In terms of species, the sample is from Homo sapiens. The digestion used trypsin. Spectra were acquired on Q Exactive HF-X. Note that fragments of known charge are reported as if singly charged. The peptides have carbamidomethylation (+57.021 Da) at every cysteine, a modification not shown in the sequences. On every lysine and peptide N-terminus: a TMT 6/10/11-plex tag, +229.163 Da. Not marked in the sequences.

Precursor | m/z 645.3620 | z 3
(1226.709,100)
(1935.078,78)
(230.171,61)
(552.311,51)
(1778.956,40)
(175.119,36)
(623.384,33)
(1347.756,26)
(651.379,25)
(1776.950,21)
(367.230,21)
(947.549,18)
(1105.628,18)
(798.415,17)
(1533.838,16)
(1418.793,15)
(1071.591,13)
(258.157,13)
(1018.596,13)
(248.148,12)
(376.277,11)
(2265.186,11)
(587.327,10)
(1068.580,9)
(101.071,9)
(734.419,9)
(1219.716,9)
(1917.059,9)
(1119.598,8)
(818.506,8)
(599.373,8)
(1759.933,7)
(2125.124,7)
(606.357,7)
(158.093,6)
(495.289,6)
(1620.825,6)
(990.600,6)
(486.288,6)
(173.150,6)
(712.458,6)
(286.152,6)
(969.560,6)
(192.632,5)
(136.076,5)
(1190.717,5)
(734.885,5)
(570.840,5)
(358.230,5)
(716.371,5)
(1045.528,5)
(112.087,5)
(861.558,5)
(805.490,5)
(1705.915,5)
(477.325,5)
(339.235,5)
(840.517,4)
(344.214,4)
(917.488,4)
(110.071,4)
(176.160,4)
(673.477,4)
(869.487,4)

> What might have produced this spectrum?
NKSTESLQ[Deamidated]ANVQR
Confidence: 0.98
Next best: n/a

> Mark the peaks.
y1 = 175.12 | y5 = 587.33 | y6 = 716.37 | y9 = 1045.53 | b1 = 344.21 | b5 = 1018.60 | b6 = 1105.63 | b8 = 1347.76 | b9 = 1418.79 | y1-NH3 = 158.09 | y2-NH3 = 286.15 | a2 = 673.48 | a5 = 990.60 | imm Q = 101.07 | imm R-NH3 = 112.09 | whole tag = 230.17

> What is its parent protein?
Large ribosomal subunit protein eL13 (RPL13, P26373), residues 104 to 116.

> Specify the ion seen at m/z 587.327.
The ion observed at m/z 587.327 is y5. It represents the last 5 residues (ANVQR), charge 1+.